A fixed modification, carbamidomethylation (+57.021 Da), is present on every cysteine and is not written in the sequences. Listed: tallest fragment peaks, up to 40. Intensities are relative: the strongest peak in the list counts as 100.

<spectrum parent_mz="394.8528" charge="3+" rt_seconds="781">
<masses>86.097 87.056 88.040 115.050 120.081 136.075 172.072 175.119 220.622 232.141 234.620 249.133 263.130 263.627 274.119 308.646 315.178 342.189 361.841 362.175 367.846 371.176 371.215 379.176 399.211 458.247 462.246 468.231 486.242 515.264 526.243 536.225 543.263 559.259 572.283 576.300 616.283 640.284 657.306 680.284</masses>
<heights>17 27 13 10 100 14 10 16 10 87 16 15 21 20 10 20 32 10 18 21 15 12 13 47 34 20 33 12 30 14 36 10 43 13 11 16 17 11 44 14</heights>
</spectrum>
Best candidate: GR(me)GGGSGNFM(ox)GR
Reliability: very strong, 99%
Mods: methylation on R2 and oxidation on M10 | Molecular formula: C46H75N19O16S | Protein: Heterogeneous nuclear ribonucleoprotein A3 (HNRNPA3, P51991) | Neutral mass: 1181.537 Da
Peak annotations:
imm. N 87.056
internal GG 115.050
imm. F 120.081
internal GN 172.072
y1+ 175.119
y2+ 232.141
b6-H2O++ 234.620
b7-H2O++ 263.130
y4++ 263.627
y3-CH4SO+ 315.178
b4+ 342.189
a5+ 371.215
y3+ 379.176
b5+ 399.211
a6+ 458.247
y4-CH4SO+ 462.246
b6-H2O+ 468.231
b6+ 486.242
y4+ 526.243
b7+ 543.263
y5+ 640.284
b8+ 657.306
y6-NH3+ 680.284

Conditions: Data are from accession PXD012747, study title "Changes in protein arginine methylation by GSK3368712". Source species: Homo sapiens. Enzymatic digestion was performed using trypsin. The peptide ions were fragmented by HCD.